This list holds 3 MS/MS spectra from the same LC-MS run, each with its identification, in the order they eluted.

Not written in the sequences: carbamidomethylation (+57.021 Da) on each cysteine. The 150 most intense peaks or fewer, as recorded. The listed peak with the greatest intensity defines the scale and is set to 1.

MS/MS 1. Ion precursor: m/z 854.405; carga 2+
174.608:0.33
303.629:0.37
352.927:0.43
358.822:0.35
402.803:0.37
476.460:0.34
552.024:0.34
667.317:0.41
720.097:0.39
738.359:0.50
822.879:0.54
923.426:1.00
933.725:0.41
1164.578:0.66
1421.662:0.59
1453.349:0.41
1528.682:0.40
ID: NATEQGAINAAQGGYSR
Reliability: high, 90%
Formula: C69H110N24O27
Ions assigned: 667.317 is y(6) | 738.359 is y(7) | 923.426 is y(9) | 1164.578 is y(12) | 1421.662 is y(14)

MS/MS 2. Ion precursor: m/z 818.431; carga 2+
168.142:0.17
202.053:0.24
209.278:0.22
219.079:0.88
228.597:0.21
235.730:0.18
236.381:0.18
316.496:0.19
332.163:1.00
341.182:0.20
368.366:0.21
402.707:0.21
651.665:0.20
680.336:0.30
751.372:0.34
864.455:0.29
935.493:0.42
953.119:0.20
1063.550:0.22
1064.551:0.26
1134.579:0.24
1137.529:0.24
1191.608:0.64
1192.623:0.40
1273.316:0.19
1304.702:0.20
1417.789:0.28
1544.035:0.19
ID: AM(ox)LLGAQALANAYGQK
Reliability: very high, 99%
Formula: C71H118N20O22S
Ions assigned: 680.336 is y(6) | 751.372 is y(7) | 864.455 is y(8) | 935.493 is y(9) | 1063.550 is y(10) | 1134.579 is y(11) | 1191.608 is y(12) | 1304.702 is y(13) | 1417.789 is y(14) | 219.079 is b(2) | 332.163 is b(3) | 1064.551 is y(10) M+1

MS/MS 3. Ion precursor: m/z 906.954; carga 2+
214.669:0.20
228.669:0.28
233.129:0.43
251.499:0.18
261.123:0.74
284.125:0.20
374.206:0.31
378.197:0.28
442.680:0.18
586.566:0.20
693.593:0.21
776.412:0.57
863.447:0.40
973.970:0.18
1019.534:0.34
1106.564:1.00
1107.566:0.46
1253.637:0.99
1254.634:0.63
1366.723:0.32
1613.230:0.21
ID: GEPYLFSGVSPSTISGSK
Reliability: high, 90%
Formula: C81H125N19O28
Ions assigned: 378.197 is y(4) | 776.412 is y(8) | 863.447 is y(9) | 1019.534 is y(11) | 1106.564 is y(12) | 1253.637 is y(13) | 1366.723 is y(14) | 284.125 is b(3) | 233.129 is int. PY-CO | 261.123 is int. PY | 374.206 is int. PYL | 1107.566 is y(12) M+1 | 1254.634 is y(13) M+1

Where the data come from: Conditions of this sample: organism: Escherichia phage; strain: phi315; material: CsCl-purified phage particles; shiga toxin gene: absent. Proteins were subjected to digestion with trypsin. How were the spectra acquired? On Orbitrap Fusion Lumos, using HCD.